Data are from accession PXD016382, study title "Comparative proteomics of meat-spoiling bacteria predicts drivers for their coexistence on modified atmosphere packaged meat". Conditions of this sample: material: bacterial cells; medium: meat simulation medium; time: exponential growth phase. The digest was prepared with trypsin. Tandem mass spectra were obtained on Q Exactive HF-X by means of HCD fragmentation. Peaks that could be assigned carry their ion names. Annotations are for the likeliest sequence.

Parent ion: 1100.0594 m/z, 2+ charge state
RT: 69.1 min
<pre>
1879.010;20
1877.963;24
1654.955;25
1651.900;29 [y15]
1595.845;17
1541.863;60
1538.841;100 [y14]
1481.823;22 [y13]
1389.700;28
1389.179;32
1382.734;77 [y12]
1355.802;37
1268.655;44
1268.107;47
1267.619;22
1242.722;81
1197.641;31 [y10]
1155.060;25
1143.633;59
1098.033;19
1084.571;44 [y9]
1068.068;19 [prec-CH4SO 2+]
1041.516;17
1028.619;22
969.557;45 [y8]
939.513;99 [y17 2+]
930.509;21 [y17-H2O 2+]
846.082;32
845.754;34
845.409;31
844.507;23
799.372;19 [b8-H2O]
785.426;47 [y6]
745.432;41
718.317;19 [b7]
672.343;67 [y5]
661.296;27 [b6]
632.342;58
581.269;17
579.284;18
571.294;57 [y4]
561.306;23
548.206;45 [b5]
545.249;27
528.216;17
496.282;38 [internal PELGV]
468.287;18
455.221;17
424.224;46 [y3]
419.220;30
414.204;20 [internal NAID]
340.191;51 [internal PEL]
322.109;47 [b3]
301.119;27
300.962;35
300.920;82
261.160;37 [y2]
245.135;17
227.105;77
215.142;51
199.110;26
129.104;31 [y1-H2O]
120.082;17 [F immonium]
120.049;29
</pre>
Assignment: SSM[+15.9949]PELGVNAIDALLTFYNK
Probability: 0.90
Explained intensity: 45%; Cleavages seen: 13 of 19